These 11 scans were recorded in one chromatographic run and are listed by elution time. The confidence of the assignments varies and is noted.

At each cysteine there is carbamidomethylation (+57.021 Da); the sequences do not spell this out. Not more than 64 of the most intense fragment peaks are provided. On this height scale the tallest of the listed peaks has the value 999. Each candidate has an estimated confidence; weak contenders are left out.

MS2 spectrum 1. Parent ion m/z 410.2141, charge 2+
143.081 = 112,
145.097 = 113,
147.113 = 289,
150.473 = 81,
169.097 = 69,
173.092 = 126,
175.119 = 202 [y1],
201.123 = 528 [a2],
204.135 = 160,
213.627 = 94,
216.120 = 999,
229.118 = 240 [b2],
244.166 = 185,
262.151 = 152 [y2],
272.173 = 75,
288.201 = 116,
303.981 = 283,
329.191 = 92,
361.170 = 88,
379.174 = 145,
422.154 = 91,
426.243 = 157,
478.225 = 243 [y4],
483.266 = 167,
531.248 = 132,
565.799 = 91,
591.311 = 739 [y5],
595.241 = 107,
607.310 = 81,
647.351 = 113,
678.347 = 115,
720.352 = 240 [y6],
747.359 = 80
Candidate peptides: {"VELSESR": 0.85, "something unlisted": 0.15}
PTMs: none; Share of listed intensity explained: 36%; Bonds covered: 5 of 6; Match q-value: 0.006

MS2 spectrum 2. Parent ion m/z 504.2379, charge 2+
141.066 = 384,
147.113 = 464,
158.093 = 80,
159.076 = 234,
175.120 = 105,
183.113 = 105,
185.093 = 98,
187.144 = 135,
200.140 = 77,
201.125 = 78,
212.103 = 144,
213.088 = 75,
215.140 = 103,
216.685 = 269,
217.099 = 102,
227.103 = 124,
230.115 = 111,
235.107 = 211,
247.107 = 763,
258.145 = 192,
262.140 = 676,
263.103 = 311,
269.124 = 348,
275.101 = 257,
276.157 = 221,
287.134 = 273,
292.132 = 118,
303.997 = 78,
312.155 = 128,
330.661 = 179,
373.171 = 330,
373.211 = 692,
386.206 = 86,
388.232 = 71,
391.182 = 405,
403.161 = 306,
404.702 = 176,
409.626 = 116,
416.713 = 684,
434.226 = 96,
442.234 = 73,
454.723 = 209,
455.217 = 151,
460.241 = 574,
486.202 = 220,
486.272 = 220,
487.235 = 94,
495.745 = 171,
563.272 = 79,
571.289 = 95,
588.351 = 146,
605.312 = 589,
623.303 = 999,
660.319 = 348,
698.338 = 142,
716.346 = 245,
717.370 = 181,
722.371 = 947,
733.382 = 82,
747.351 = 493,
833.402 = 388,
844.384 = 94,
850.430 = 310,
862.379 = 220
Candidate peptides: no reliable match
Seems to contain ions of: GTQVYSPEK, charge 2, m/z 504.75; its peaks: 147.113: y1 | 159.076: b2 | 276.157: y2 | 287.134: b3 | 373.211: y3 | 386.206: b4 | 460.241: y4 | 623.303: y5 | 722.371: y6 | 850.430: y7

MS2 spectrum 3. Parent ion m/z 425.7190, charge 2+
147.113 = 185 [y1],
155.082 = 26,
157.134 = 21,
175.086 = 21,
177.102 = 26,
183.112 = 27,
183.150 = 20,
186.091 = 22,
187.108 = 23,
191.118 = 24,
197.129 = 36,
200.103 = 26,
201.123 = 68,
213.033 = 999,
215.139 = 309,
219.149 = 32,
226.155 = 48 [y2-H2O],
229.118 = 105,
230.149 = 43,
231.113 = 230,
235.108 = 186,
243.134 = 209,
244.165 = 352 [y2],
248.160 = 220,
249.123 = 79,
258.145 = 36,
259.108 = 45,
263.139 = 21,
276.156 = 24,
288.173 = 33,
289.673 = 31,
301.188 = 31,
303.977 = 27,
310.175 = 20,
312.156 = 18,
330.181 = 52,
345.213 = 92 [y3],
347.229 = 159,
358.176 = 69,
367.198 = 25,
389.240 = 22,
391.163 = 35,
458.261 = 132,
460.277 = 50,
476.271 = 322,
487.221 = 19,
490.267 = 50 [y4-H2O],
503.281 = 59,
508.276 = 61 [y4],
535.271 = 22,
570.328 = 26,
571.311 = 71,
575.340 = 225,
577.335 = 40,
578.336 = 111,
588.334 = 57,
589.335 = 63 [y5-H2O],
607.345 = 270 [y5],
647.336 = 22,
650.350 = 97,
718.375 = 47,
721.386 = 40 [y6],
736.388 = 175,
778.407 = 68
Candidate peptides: {"ENVYTPK": 0.95}
PTMs: none; Share of listed intensity explained: 19%; Bonds covered: 6 of 6; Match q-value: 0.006
Probable second peptide in the scan: DFQALEK, charge 2, m/z 425.72; its peaks: 276.156: y2 | 389.240: y3 | 391.163: b3 | 460.277: y4 | 588.334: y5

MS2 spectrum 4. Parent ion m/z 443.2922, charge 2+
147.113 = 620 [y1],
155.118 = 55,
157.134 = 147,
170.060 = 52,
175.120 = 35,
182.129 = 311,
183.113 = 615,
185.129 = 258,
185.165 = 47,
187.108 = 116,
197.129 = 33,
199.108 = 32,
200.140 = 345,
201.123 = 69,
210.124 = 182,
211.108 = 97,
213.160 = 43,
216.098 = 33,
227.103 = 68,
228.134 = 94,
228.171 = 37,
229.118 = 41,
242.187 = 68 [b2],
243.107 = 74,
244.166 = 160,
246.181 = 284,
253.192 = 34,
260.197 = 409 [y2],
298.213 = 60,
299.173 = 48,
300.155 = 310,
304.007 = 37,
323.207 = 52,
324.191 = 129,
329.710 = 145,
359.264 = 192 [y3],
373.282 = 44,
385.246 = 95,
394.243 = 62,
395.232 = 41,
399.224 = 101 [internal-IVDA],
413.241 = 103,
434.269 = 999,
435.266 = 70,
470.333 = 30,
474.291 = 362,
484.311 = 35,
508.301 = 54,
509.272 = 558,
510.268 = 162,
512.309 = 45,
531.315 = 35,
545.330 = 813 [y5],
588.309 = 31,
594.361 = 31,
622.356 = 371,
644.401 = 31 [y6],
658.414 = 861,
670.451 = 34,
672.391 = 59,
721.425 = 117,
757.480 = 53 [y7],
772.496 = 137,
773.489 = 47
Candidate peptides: {"KIVDAVIK": 0.35, "IGQILLTK": 0.10, "something unlisted": 0.55}

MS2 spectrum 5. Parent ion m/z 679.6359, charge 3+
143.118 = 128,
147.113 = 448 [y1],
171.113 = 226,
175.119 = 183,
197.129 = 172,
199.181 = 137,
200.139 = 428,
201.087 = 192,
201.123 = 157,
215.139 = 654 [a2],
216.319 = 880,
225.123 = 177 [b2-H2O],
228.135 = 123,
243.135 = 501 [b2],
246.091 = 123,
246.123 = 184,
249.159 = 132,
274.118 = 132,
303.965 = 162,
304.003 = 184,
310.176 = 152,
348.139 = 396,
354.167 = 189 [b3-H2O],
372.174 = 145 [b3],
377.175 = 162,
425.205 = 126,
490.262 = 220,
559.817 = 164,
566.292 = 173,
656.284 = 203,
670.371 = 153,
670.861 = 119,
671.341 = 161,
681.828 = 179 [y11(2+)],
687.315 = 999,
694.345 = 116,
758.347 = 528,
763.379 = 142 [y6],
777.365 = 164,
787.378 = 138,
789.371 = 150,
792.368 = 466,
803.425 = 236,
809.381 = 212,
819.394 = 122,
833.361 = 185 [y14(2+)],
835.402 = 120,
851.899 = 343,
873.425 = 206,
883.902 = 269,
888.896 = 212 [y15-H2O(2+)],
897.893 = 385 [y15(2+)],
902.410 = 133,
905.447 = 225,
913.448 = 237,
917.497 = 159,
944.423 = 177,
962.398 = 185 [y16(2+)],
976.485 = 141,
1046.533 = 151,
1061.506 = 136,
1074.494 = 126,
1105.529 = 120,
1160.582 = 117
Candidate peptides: {"IEEGMDQINEDMREAEK": 0.75, "something unlisted": 0.25}

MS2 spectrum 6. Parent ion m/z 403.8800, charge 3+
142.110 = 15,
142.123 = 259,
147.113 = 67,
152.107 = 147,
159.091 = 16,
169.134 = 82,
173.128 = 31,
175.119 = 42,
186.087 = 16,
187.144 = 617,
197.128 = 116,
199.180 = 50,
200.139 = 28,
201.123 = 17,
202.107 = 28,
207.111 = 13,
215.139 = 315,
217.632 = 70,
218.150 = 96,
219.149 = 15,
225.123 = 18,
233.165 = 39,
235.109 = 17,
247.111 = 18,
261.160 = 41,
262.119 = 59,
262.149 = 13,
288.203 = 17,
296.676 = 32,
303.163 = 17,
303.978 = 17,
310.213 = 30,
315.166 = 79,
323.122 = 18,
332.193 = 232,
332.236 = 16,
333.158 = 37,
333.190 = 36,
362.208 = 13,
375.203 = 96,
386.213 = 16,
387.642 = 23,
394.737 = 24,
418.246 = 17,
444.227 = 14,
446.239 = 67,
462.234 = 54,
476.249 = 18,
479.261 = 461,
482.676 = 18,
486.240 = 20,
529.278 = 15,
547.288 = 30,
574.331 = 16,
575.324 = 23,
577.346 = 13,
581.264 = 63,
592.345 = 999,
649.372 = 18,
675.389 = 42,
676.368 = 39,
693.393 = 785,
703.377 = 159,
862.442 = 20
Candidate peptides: no reliable match

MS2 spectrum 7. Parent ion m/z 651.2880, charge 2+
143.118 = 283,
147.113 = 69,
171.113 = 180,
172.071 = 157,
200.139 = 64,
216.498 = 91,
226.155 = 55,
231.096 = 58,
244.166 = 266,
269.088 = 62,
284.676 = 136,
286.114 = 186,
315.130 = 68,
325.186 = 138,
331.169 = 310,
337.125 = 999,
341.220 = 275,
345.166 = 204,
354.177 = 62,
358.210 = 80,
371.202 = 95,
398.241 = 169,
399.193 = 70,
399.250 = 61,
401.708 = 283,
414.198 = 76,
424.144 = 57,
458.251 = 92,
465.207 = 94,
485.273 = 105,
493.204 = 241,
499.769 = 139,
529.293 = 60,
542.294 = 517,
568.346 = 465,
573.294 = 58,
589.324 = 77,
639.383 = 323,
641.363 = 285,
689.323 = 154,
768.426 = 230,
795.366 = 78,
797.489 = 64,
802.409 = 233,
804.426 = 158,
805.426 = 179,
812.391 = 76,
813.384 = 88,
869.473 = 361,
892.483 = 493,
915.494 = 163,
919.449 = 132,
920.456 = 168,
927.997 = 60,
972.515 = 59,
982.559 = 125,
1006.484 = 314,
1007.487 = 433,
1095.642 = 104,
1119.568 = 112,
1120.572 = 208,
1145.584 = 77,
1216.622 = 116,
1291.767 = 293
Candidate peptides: no confident match
Seems to contain ions of: VAPEEHPVLLTEAPLNPK, charge 3, m/z 652.03; its peaks: 147.113: y1 | 171.113: b2 | 244.166: y2 | 358.210: y3 | 568.346: y5 | 639.383: y6 | 768.426: y7 | 869.473: y8 | 972.515: b9 | 982.559: y9 | 1095.642: y10 | 1291.767: y12

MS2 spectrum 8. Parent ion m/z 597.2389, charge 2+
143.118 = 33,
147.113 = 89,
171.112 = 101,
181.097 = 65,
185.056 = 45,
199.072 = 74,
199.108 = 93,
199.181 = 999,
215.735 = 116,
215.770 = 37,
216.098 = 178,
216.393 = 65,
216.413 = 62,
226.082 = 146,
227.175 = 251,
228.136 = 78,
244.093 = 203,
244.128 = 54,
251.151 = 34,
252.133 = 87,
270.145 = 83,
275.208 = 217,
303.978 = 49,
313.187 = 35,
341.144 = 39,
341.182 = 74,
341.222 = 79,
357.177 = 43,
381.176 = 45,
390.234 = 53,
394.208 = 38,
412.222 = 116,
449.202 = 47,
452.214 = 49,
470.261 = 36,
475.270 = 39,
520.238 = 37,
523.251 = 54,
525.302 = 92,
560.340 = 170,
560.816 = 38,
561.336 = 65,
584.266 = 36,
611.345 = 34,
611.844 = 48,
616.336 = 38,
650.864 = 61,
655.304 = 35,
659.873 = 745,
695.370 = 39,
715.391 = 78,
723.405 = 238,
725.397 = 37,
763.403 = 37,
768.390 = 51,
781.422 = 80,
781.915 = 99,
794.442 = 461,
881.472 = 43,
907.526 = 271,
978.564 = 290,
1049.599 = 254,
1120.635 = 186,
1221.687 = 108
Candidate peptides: no peptide assigned

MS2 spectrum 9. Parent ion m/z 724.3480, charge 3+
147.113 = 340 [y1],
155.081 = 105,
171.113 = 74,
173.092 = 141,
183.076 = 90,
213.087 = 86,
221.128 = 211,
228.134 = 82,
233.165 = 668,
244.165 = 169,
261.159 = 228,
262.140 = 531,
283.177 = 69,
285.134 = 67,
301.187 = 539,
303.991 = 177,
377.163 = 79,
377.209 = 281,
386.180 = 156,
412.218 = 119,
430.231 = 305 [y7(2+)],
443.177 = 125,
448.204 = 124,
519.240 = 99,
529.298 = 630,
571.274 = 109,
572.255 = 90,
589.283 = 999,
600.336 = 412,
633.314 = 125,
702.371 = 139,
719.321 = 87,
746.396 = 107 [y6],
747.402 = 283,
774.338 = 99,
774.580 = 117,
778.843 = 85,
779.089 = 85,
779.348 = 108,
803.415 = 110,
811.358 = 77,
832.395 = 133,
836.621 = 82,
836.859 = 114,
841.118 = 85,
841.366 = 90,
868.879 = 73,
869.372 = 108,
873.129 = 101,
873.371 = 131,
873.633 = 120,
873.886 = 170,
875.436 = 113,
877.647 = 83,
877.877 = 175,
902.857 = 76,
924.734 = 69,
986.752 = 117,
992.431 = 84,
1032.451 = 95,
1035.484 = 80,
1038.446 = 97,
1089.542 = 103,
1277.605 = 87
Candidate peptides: {"DNHSYISFYNALLHEGYK": 0.35, "something unlisted": 0.65}

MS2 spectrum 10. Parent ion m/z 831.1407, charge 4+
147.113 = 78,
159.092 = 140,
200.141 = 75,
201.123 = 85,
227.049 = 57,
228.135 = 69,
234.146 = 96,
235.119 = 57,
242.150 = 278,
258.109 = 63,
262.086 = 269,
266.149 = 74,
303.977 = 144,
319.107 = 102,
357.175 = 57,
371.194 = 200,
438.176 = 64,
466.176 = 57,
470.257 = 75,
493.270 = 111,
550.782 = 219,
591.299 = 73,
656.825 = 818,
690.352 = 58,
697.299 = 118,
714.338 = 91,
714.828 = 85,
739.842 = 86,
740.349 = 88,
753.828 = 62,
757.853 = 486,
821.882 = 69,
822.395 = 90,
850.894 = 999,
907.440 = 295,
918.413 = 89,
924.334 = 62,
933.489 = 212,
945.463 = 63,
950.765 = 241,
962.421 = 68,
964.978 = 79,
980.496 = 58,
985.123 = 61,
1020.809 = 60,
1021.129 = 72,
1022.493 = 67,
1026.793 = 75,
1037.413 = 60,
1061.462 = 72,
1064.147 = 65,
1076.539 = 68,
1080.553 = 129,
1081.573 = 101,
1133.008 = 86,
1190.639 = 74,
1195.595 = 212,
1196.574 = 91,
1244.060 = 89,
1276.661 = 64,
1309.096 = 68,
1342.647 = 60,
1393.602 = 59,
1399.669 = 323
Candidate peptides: unidentified
Seems to contain ions of: TCGFDFTGAIEDISK, charge 2, m/z 830.88; its peaks: 147.113: y1 | 234.146: y2 | 262.086: b2 | 319.107: b3 | 466.176: b4 | 591.299: y5 | 933.489: y9 | 1080.553: y10 | 1342.647: y12 | 1399.669: y13

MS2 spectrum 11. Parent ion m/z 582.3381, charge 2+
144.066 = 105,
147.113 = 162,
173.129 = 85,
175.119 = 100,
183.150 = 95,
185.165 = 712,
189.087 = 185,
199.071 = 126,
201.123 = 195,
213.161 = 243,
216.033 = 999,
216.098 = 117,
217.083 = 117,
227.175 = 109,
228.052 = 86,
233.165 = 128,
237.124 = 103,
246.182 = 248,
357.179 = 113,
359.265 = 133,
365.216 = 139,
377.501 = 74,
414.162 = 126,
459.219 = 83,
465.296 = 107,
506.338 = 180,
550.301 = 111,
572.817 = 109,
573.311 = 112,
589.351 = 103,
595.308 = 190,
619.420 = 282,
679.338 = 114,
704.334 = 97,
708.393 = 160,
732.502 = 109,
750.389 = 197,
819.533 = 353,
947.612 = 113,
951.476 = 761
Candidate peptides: unidentified

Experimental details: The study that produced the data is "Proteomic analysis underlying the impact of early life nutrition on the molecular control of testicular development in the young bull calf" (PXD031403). The sample analysed here came from Bos taurus. Conditions of this sample: material: testes parenchyma. Protein cleavage by trypsin. Instrument: Q Exactive (fragmentation by HCD).